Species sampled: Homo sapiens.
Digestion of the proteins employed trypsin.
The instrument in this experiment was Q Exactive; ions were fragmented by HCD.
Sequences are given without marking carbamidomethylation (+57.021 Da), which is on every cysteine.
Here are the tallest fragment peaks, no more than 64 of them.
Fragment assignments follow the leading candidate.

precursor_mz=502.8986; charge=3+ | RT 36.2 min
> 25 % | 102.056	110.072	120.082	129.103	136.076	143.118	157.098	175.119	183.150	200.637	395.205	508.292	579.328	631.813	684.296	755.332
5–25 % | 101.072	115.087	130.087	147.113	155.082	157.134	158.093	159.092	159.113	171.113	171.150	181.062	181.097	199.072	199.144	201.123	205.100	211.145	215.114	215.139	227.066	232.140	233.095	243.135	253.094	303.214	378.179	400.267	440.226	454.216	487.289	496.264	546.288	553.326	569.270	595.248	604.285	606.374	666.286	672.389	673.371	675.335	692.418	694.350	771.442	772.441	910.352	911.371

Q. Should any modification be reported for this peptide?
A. No modification to report.

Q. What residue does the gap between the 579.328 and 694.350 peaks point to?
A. A difference of 115.022 is observed; it matches aspartate (D), residue mass 115.027.

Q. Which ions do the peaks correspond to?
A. a1 102.06, imm Y 136.08, y1-NH3 158.09, y1 175.12, y2-NH3 215.11, b2-H2O 227.07, y2 232.14, y3-NH3 378.18, y3 395.21, int(PRDA) 440.23, y4 508.29, int(PRDAE) 569.27, y5 579.33, b5-H2O 595.25, y11(2+) 631.81, b6-H2O 666.29, b6 684.30, y6 694.35, b8-H2O 910.35

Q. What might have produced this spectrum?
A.
#1 EDPRDAEDAIYGR: firm

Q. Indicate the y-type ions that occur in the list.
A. y1, y2, y3, y4, y5, y6 and y11.

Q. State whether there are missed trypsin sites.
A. The enzyme failed to cut after R4, giving a count of 1.

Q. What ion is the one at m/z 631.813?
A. It is y11(2+) at m/z 631.813: the last 11 residues (PRDAEDAIYGR), charge 2+.

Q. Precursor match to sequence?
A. Calculated m/z 502.8988 implies an error of -0.5 ppm.